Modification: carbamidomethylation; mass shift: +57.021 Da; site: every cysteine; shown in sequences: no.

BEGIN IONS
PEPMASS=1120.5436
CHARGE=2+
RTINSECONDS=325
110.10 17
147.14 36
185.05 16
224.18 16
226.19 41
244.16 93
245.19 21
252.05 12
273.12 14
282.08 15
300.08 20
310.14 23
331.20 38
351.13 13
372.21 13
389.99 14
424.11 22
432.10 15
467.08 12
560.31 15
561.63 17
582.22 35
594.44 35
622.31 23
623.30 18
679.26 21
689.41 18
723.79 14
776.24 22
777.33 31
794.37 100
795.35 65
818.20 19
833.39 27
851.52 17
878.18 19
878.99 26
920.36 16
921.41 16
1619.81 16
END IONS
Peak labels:
b8 794.37
y2 244.16
b8 isotope 795.35
y2-18 226.19
y3 331.20
y1 147.14
b8-17 777.33
y8 833.39
b6 622.31
y7 or b8-18 776.24
b7 679.26
b3 300.08
y6 689.41
H immonium 110.10
y9 920.36
a2 185.05
y5 560.31
y4 432.10
b3-18 282.08
y14^2+ or b15-18^2+ 723.79
Candidate: VLSANHGDPSIQTSGSEQTSPK
P(correct): 99%
Mods: none
Molecular formula: C92H150N28O37
Calculated mass: 2239.0717 Da
Share of listed intensity explained: 63%
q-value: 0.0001
Order not fixed by the main ion series: V1-S3, A4-H6, P9-T13, G15-S16

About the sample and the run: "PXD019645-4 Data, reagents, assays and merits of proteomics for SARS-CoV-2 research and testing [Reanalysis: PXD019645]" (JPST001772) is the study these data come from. Digestion enzyme: trypsin. Instrument used: Orbitrap Fusion Lumos. MS2 resolution: low (0.5 m/z tolerance).